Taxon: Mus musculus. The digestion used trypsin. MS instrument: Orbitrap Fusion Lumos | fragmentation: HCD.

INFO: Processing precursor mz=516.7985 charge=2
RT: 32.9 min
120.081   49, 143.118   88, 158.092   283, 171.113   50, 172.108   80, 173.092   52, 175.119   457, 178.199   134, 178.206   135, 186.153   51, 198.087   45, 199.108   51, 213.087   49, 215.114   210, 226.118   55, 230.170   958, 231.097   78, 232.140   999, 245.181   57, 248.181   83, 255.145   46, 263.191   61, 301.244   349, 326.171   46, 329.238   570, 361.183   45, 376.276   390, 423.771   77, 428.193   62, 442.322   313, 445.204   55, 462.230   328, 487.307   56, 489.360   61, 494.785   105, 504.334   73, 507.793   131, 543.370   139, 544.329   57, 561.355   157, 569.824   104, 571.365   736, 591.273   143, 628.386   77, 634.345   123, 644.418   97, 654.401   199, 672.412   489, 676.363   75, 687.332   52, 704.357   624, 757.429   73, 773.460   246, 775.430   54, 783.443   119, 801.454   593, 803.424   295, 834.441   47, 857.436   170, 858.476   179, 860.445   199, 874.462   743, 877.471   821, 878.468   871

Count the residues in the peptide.
It contains 7 residues.

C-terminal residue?
R = arginine.

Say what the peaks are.
175.119 [y1 +R], 232.140 [y2 +G], 361.183 [y3 +E], 462.230 [y4 +T], 591.273 [y5 +E], 704.357 [y6 +L], 329.238 [b1 +(+229.16)-V], 442.322 [b2 +L], 571.365 [b3 +E], 672.412 [b4 +T], 801.454 [b5 +E], 858.476 [b6 +G], 158.092 [y1-17], 215.114 [y2-17], 445.204 [y4-17], 687.332 [y6-17], 654.401 [b4-18], 783.443 [b5-18], 301.244 [a1], 543.370 [a3], 644.418 [a4], 773.460 [a5], 507.793 [prec-18(2+)], 213.087 [internal ET-18], 231.097 [internal ET], 230.170 [cleaved tag]

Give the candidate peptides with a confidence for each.
(+229.16)-VLETEGR
ID confidence: very strong, 99%
Lower-ranked matches: none in contention